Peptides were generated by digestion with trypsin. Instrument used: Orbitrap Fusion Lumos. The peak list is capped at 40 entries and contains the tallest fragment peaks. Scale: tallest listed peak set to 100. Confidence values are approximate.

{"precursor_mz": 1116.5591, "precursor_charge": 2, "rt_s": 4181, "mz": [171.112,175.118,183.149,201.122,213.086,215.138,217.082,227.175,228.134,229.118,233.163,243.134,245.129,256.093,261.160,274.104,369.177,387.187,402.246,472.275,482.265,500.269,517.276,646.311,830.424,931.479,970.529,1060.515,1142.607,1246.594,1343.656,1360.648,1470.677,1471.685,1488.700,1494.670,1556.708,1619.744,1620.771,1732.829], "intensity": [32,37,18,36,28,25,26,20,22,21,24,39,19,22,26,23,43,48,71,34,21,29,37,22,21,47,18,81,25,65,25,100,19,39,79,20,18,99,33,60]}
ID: LGSEILMQNWETALEDLNR
P(correct): 0.99
Chemical formula: C96H154N26O33S; Precursor mass error: +6.5 ppm; Explained intensity: 84%; Backbone bonds with an ion: 14 of 18; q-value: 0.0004; Residues whose order the peaks leave open: L1-G2, S3-E4, A13-L14, L17-N18
Explained peaks: y11 (1360.648), y13 (1619.744), y9 (1060.515), y12 (1488.700), y3 (402.246), y10 (1246.594), y14 (1732.829), b4 (387.187), y8 (931.479), b4-H2O (369.177), internal-EI (243.134), y12-NH3 (1471.685), y4 (517.276), y1 (175.118), internal-DL-CO (201.122), a5 (472.275), b2 (171.112), b5 (500.269), internal-SE (217.082), internal-EI-CO (215.138), internal-GSE (274.104), y5 (646.311), internal-LN (228.134), internal-GSE-H2O (256.093), b5-H2O (482.265), internal-DL (229.118), y7 (830.424), internal-IL (227.175), internal-LM (245.129), y12-H2O (1470.677)